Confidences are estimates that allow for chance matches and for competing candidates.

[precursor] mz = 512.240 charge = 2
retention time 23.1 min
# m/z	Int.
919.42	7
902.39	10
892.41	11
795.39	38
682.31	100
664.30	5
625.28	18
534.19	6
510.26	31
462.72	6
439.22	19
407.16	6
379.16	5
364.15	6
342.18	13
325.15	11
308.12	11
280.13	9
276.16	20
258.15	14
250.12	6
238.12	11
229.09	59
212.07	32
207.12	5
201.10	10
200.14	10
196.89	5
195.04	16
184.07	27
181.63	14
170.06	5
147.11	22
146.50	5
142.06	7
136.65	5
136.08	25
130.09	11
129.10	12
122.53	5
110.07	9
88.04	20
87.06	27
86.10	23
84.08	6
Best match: NNLGDAYEK
Probability correct: 99%
Modifications: none
Bonds covered: 7 of 8
Observed mass: 1022.465 Da
Specificity: one end was not made by the enzyme
Peak assignments: imm K-NH3 (84.08), imm L/I (86.10), a1+ (87.06), imm D (88.04), y1-H2O+ (129.10), y1-NH3+ (130.09), imm Y (136.08), y1+ (147.11), a2+ (201.10), b2-NH3+ (212.07), b2+ (229.09), y2-H2O+ (258.15), y2+ (276.16), b3-NH3+ (325.15), b3+ (342.18), internal AYE (364.15), internal GDAY (407.16), y3+ (439.22), y4+ (510.26), y5+ (625.28), y6-H2O+ (664.30), y6+ (682.31), y7+ (795.39), y8-NH3+ (892.41)

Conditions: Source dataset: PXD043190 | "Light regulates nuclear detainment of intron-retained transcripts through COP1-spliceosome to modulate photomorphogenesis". The sample was sourced from Arabidopsis thaliana. The sample: genotype: DCS1 overexpression (YFP tag); treatment: immunoprecipitation bait DCS1 (YFP tag). Protease for the digest: trypsin. MS/MS on Orbitrap Fusion, fragmentation by HCD.